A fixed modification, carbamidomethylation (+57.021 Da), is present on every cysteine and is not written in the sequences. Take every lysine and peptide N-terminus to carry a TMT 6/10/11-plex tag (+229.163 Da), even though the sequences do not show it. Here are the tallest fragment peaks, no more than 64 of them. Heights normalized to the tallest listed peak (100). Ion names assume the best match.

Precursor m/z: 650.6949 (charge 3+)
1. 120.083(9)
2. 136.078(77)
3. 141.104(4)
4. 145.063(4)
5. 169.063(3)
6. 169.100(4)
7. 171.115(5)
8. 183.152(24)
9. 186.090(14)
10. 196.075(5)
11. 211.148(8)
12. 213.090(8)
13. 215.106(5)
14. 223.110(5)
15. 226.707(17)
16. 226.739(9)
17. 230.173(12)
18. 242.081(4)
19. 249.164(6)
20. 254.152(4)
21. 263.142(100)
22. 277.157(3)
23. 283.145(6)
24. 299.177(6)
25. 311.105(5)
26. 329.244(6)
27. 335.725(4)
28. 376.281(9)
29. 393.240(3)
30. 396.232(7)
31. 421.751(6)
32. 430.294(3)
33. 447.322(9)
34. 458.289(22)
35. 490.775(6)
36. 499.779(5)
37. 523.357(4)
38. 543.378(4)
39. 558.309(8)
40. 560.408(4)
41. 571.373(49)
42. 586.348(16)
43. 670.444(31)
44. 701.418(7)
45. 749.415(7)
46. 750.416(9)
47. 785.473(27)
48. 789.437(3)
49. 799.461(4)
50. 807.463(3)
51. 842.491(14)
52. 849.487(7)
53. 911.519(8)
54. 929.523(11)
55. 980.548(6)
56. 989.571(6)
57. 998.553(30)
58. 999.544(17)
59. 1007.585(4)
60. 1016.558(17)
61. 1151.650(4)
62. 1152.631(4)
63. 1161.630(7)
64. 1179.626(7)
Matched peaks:
263.14 → y2
329.24 → b1
458.29 → b2
571.37 → b3
670.44 → b4
785.47 → b5
842.49 → b6
929.52 → b7
1016.56 → b8
1179.63 → b9
911.52 → b7-H2O
998.55 → b8-H2O
1161.63 → b9-H2O
430.29 → a2
543.38 → a3
145.06 → internal-GS
171.12 → internal-LG
183.15 → internal-PL-CO
186.09 → internal-GQ
211.15 → internal-PL
215.11 → internal-VD
249.16 → internal-YL-CO
277.16 → internal-YL
283.15 → internal-GQP
299.18 → internal-LGQ
396.23 → internal-LGQP
120.08 → imm F
136.08 → imm Y
230.17 → intact tag
999.54 → b8-H2O 13C
Possible identities:
1. VELVDGSSYLGQPLPF	0.99
Mods: only the fixed ones | Monoisotopic mass: 1949.0349 Da | Mass error: +14.3 ppm | Intensity explained: 72% | Bonds covered: 10 of 15 | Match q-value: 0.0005 | Neutral mass: 1949.063 Da | Residues whose order the peaks leave open: L10-L14, P15-F16

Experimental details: Sampled organism(s): Arabidopsis thaliana. The protein sample was treated with trypsin for digestion. Measured on Q Exactive (HCD).